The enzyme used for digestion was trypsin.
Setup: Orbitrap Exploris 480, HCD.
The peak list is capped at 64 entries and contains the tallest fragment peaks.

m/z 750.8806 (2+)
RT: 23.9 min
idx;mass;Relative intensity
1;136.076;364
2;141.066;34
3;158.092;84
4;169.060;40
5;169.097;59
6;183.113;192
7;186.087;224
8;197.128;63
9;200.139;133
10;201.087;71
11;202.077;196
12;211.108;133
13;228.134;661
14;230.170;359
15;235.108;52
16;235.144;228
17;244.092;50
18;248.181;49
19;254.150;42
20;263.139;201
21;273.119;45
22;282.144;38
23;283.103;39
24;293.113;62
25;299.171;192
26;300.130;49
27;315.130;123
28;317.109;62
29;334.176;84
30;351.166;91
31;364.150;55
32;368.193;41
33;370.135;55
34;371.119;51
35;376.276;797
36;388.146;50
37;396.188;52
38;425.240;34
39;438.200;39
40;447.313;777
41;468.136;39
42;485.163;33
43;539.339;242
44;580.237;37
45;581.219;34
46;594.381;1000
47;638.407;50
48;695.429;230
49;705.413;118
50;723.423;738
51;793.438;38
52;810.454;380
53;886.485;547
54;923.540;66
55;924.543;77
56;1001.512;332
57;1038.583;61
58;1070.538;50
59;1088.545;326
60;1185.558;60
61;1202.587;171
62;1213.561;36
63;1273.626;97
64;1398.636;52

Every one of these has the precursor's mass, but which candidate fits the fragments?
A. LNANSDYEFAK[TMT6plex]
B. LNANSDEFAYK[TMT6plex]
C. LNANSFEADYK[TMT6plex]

A, sequence LNANSDYEFAK[TMT6plex]. Matching the b and y ions to the spectrum gives 11 for A, 9 for B and 8 for C.

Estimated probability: 0.99
Labelled peaks: 136.076 imm(Y) | 158.092 internal NA-CO | 186.087 internal NA | 200.139 a2 | 211.108 b2-NH3 | 228.134 b2 | 230.170 whole tag | 273.119 internal ANS | 282.144 b3-NH3 | 293.113 internal YE | 299.171 b3 | 300.130 internal NAN | 317.109 internal NSD | 376.276 y1 | 388.146 internal ANSD | 396.188 b4-NH3 | 447.313 y2 | 594.381 y3 | 705.413 y4-H2O | 723.423 y4 | 886.485 y5 | 1001.512 y6 | 1070.538 y7-H2O | 1088.545 y7 | 1185.558 y8-NH3 | 1202.587 y8 | 1273.626 y9